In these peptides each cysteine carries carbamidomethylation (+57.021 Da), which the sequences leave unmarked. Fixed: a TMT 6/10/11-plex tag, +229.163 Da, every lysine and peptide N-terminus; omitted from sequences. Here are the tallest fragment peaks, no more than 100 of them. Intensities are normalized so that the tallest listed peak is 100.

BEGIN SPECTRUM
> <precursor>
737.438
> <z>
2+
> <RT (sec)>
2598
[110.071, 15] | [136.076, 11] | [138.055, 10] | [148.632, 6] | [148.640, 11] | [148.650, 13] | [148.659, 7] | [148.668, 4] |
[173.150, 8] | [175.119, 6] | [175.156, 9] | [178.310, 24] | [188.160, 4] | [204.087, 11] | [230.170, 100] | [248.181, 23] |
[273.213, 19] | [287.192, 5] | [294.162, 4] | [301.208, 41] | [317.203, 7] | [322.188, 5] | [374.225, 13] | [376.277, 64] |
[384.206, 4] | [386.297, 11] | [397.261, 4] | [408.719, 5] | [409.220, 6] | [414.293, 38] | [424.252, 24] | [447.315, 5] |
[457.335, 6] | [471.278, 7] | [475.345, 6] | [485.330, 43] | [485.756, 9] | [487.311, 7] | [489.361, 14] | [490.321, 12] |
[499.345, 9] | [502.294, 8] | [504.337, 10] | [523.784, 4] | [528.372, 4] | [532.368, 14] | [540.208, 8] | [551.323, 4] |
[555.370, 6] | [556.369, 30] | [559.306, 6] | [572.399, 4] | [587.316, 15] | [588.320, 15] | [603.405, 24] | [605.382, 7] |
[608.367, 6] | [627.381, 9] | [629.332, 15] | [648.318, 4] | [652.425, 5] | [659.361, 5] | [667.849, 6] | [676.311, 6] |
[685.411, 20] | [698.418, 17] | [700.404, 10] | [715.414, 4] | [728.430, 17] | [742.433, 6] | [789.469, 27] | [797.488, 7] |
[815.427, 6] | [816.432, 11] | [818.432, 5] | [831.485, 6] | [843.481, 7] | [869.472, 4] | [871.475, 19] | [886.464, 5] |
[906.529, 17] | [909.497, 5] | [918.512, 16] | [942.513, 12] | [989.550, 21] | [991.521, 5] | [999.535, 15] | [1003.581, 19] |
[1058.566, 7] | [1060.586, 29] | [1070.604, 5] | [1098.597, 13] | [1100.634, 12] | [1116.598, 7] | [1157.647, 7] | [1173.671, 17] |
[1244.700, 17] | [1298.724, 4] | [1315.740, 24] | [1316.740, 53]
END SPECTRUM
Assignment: ALAAEGEAGVK 0.99
Mods: only the fixed ones
Chemical formula: C59[13C]8H114N14[15N]2O20
Calculated mass: 1472.8604 Da
Share of listed intensity explained: 47%
Bond coverage: 10 of 10
Precursor neutral mass: 1472.861 Da
Specificity: one end was not made by the enzyme
Assignments: cleaved tag (230.170); a1 (273.213); b1 (301.208); y1 (376.277); a2 (386.297); b2 (414.293); a3 (457.335); y2 (475.345); b3 (485.330); a4 (528.372); y3 (532.368); b4 (556.369); y4 (603.405); b5 (685.411); prec-H2O++ (728.430); b6 (742.433); y6 (789.469); a7 (843.481); b7 (871.475); y7 (918.512); b8 (942.513); y8 (989.550); b9 (999.535); y9 (1060.586); a10 (1070.604); b10 (1098.597); y10 (1173.671)

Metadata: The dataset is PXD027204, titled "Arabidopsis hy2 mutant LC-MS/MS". Species sampled: Arabidopsis thaliana. Experimental condition: strain: Col-4; material: seedlings; genotype: wild type; medium: half-strength Murashige and Skoog, 1% sucrose, agar; fraction: 5. The proteins underwent trypsin digestion. Acquisition: HCD on Orbitrap Fusion Lumos.